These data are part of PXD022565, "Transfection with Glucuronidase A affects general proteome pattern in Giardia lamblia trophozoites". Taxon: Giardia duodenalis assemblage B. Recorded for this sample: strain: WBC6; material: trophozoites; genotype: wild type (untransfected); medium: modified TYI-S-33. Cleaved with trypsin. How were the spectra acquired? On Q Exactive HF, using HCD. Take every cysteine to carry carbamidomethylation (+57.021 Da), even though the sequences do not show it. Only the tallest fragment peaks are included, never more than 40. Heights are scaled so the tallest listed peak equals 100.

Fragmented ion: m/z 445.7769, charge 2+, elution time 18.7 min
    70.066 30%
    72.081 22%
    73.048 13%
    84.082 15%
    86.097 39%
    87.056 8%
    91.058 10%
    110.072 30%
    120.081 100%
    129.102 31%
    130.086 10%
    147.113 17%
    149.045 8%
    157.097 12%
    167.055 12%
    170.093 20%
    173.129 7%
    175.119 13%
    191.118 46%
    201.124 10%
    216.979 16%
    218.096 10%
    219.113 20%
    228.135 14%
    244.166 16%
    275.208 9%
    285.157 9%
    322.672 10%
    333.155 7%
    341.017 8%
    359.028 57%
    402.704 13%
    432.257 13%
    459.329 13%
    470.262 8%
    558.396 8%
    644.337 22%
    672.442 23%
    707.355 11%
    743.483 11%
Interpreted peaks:
mz,ion
147.113,y(1) +K
275.208,y(2) +K
459.329,y(4) +AL
558.396,y(5) +V
672.442,y(6) +N
743.483,y(7) +A
219.113,b(2) +FA
333.155,b(3) +N
129.102,y(1)-H2O
130.086,y(1)-NH3
191.118,a(2)
285.157,internal ANV
72.081,imm V
84.082,imm K-NH3
86.097,imm L/I
87.056,imm N
120.081,imm F
Likeliest peptide: FANVALKK
Reliability: 99%
Intensity explained: 52%
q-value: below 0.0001
Protein's organism: Giardia duodenalis
Observed mass: 889.539 Da